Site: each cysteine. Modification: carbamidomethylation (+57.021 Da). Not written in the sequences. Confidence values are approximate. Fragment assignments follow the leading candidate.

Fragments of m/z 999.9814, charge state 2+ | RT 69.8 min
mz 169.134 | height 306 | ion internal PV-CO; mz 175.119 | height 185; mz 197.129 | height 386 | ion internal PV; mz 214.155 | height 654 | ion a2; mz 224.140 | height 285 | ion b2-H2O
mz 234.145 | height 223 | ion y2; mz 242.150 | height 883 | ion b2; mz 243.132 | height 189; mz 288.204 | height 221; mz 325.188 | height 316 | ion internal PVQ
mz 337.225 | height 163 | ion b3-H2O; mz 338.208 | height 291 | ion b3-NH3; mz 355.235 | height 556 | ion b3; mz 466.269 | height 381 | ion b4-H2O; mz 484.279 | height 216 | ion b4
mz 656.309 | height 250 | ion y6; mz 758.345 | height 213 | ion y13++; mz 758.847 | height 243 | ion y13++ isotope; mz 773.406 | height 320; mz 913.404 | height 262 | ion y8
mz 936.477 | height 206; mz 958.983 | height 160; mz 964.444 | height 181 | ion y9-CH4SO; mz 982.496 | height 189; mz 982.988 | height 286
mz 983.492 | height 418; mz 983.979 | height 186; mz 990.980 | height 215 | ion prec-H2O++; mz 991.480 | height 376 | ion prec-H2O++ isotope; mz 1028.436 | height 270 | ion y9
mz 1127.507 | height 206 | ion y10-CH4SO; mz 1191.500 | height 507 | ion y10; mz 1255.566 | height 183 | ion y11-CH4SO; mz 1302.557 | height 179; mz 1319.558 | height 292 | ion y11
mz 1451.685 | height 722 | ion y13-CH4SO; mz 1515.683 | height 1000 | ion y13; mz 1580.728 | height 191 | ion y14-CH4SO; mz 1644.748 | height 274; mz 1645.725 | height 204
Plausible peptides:
1. QLIEPVQYDEQGM(ox)AFSK, high, 99%
Modifications: oxidation on M13; Mass error: +3.9 ppm; Cleavages seen: 9 of 16; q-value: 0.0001; Protein match: Small ribosomal subunit protein uS9m (MRPS9, P82933); Stretches of unproven order: Q1-L2, P5-V6, E10-Q11, G12-F15, S16-K17

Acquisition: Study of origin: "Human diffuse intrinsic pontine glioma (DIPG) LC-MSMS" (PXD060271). Material from Homo sapiens was analysed. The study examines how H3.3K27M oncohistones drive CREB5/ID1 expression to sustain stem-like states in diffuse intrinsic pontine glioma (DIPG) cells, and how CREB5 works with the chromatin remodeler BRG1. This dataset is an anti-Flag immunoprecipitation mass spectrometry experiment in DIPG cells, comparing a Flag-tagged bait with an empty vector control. Sample conditions: material: cells; extract: anti-Flag immunoprecipitation. Protease: trypsin. Instrument used: Q Exactive HF. Fragmentation used: HCD.